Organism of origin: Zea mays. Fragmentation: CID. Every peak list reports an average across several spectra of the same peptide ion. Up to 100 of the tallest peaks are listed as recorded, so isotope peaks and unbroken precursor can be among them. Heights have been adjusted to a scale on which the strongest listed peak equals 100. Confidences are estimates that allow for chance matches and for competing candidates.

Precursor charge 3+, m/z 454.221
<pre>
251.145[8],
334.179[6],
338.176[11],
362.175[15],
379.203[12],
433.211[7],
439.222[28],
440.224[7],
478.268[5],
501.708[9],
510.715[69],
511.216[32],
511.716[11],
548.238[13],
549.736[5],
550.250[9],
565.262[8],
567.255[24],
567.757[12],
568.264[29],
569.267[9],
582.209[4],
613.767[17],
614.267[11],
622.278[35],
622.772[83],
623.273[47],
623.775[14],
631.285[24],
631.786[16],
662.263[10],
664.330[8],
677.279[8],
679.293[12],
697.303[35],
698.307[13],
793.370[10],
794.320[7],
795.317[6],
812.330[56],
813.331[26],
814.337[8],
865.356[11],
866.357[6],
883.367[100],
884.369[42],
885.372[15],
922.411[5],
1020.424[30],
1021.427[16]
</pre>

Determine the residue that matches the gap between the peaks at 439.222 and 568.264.
Here the gap is 129.042, a match for glutamate (E) with its residue mass of 129.043.

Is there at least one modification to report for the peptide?
None to report.

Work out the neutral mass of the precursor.
Neutral mass: 1359.641 Da; formula: (m/z − 1.00728) × 3.

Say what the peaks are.
338.176 is y2 +YR, 439.222 is y3 +T, 568.264 is y4 +E, 697.303 is y5 +E, 812.330 is y6 +D, 883.367 is y7 +A, 1020.424 is y8 +H, 510.715 is y8^2, 567.255 is y9^2 +L, 631.285 is y10^2 +Q, 478.268 is b4, 664.330 is b6 +AD, 793.370 is b7 +E, 922.411 is b8 +E, 550.250 is y4-H2O, 679.293 is y5-H2O, 794.320 is y6-H2O, 865.356 is y7-H2O, 501.708 is y8-H2O^2, 622.278 is y10-H2O^2, 622.772 is y10-NH3^2, 251.145 is int LH, 379.203 is int QLH, 440.224 is y3+i, 511.216 is y8^2+i, 511.716 is y8^2+2i, 567.757 is y9^2+i, 569.267 is y4+i, 623.273 is y10-NH3^2+i, 623.775 is y10-NH3^2+2i, 631.786 is y10^2+i, 698.307 is y5+i, 795.317 is y6-H2O+i, 813.331 is y6+i, 814.337 is y6+2i, 866.357 is y7-H2O+i, 884.369 is y7+i, 885.372 is y7+2i, 1021.427 is y8+i

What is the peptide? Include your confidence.
VQLHADEETYR (0.99)

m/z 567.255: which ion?
m/z: 567.255 | Ion: y9^2 | Description: the last 9 residues (LHADEETYR), charge 2+

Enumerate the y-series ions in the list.
y2, y3, y4, y5, y6, y7, y8, y9 and y10.